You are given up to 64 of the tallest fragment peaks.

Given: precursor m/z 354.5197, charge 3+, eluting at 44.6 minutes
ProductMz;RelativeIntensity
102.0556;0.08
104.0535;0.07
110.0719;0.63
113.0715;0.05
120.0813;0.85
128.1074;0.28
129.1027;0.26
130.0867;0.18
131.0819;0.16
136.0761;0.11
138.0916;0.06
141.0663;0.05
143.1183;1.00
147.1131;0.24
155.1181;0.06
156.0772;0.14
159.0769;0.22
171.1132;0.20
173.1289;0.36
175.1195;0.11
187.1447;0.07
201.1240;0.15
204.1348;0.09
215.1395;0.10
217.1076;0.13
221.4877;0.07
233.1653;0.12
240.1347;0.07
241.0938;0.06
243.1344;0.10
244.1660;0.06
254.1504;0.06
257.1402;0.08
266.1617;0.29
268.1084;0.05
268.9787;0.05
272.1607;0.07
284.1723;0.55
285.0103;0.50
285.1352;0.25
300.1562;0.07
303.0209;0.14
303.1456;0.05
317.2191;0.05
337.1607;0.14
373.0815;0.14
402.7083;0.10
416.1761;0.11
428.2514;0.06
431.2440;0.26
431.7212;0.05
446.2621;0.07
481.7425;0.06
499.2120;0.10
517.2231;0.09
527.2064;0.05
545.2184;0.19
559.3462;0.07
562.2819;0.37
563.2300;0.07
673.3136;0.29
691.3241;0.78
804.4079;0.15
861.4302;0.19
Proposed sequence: VTGIEMFHK
Posterior probability: 99%
Modified residues: none; Error: -0.3 ppm; Intensity explained: 75%
Matched peaks: y1 147.1131 | y2 284.1723 | y3 431.2440 | y4 562.2819 | y5 691.3241 | y6 804.4079 | y6^2 402.7083 | y7 861.4302 | y8^2 481.7425 | b2 201.1240 | y1-H2O 129.1027 | y1-NH3 130.0867 | y2-H2O 266.1617 | y5-H2O 673.3136 | y5-H2O^2 337.1607 | b3-H2O 240.1347 | a2 173.1289 | int(TG-CO) 131.0819 | int(TG-H2O) 141.0663 | int(GI-CO) 143.1183 | int(TG) 159.0769 | int(GI) 171.1132 | int(IE-CO) 215.1395 | int(IE) 243.1344 | int(TGI-H2O) 254.1504 | int(FH-CO) 257.1402 | int(TGI) 272.1607 | int(FH) 285.1352 | int(GIE) 300.1562 | int(MFH) 416.1761 | int(EMFH) 545.2184 | E immonium 102.0556 | M immonium 104.0535 | H immonium 110.0719 | F immonium 120.0813

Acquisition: The analysed material came from Homo sapiens. Experimental condition: material: bladder tissue; method: LC-MS/MS, Q Exactive HF. Fragmentation by HCD.